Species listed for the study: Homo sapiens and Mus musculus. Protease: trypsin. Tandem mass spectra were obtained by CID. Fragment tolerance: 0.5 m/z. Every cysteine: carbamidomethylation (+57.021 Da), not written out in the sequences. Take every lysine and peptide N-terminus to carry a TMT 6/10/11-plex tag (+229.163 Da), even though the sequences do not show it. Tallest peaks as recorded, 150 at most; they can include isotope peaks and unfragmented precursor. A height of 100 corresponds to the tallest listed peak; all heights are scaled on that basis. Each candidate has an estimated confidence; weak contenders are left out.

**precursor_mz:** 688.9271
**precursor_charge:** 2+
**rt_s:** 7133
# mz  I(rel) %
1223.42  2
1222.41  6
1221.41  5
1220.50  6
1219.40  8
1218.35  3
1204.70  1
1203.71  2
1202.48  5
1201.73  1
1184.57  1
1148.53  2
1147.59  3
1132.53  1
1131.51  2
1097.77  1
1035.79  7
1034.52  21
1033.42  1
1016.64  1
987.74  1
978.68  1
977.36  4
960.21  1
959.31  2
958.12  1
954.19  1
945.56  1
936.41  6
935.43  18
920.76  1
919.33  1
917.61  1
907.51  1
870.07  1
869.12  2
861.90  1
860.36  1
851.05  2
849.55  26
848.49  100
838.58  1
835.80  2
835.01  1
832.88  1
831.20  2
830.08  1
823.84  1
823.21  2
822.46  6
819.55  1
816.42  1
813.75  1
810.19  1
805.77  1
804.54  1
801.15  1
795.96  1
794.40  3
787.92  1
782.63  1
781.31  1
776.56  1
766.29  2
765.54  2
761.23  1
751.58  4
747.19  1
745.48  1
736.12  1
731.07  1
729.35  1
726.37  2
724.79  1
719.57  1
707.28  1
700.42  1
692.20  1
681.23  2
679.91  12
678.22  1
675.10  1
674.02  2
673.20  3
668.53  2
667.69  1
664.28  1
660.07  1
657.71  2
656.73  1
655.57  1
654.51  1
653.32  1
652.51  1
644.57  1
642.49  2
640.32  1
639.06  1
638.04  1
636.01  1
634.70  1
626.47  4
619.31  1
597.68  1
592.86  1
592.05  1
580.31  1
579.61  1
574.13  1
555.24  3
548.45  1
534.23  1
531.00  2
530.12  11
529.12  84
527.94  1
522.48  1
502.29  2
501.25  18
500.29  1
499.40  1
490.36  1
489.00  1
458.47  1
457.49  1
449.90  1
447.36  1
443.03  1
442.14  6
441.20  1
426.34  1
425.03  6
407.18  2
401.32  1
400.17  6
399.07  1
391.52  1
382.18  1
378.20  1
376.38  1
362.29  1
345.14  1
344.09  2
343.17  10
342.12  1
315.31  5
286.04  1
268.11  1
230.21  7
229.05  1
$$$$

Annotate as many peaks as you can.
442.14 [y4] | 555.24 [y5 +L] | 751.58 [y7 +PV] | 848.49 [y8 +P] | 977.36 [y9 +E] | 1034.52 [y10 +G] | 343.17 [b1 +L] | 400.17 [b2 +G] | 529.12 [b3 +E] | 626.47 [b4 +P] | 822.46 [b6 +PV] | 935.43 [b7 +L] | 1202.48 [b10 +PVA] | 315.31 [a1] | 501.25 [a3] | 794.40 [a6] | 679.91 [p-H2O++] | 401.32 [b2 isotope] | 443.03 [y4 isotope] | 530.12 [b3 isotope] | 849.55 [y8 isotope] | 936.41 [b7 isotope]

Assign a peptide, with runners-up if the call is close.
LGEPPVLPVAR (confidence 99%)

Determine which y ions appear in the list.
y4, y5, y7, y8, y9 and y10.